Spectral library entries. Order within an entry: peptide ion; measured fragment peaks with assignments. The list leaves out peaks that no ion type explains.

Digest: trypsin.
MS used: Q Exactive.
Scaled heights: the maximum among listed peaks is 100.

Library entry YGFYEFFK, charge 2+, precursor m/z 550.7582
'193.0955': 32 a2 | '221.0899': 86 b2 | '293.1102': 37 internal YE | '294.1799': 69 y2 |
'368.1578': 18 b3 | '440.1782': 61 internal FYE | '441.2460': 97 y3 | '497.1998': 20 internal GFYE |
'570.2892': 27 y4 | '733.3475': 61 y5 | '880.4154': 30 y6 | '937.4348': 100 y7
Certainty: 99%